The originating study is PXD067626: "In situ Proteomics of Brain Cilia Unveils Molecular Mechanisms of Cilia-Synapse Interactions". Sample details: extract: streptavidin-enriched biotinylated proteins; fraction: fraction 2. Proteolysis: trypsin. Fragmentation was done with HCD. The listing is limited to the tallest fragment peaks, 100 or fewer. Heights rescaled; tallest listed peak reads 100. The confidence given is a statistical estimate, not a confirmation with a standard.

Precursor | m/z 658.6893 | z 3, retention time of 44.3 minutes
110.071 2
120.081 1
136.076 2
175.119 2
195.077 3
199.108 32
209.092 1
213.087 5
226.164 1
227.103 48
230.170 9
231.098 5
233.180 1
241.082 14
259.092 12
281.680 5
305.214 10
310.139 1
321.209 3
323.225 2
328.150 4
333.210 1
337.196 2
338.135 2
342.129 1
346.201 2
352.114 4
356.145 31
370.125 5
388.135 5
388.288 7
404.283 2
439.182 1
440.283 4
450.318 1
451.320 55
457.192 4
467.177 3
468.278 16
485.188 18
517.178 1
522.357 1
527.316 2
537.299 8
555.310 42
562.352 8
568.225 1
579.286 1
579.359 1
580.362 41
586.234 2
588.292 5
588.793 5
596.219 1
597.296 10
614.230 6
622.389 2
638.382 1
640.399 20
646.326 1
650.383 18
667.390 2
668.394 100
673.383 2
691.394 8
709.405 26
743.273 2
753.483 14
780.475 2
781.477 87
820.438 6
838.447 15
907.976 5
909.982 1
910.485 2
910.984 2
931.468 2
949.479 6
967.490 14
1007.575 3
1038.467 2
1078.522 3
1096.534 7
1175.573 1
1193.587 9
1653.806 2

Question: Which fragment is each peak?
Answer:
- y1, 451.320
- y1++, 226.164
- y2, 580.362
- y3, 709.405
- y4, 838.447
- y5, 967.490
- y6, 1096.534
- y7, 1193.587
- y7++, 597.296
- b1, 468.278
- b2, 555.310
- b3, 668.394
- b4, 781.477
- b6, 1007.575
- y2-H2O, 562.352
- y2-H2O++, 281.680
- y3-H2O, 691.394
- y3-H2O++, 346.201
- y4-H2O, 820.438
- y5-H2O, 949.479
- y6-H2O, 1078.522
- y7-H2O, 1175.573
- y7-H2O++, 588.292
- b2-H2O, 537.299
- b3-H2O, 650.383
- a1, 440.283
- a2, 527.316
- a3, 640.399
- a4, 753.483
- internal PE-CO, 199.108
- internal PE-H2O, 209.092
- internal PE, 227.103
- internal EE-CO, 231.098
- internal EE-H2O, 241.082
- internal EE, 259.092
- internal PEE-H2O, 338.135
- internal PEE, 356.145
- internal EEE-H2O, 370.125
- internal EEE, 388.135
- internal PEEE, 485.188
- internal EEEE, 517.178
- internal PEEEE, 614.230
- internal PEEEEE, 743.273
- imm Y, 136.076
- intact tag, 305.214
- y7-H2O++ 13C, 588.793

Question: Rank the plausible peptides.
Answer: [TMTpro]-YSLIPEEEEEK[TMTpro]
How sure: confident

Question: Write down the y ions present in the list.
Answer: y1, y2, y3, y4, y5, y6 and y7.

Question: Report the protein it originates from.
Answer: Zinc finger CCHC domain-containing protein 17 (Zcchc17, Q9ESX4), residues 155 to 165.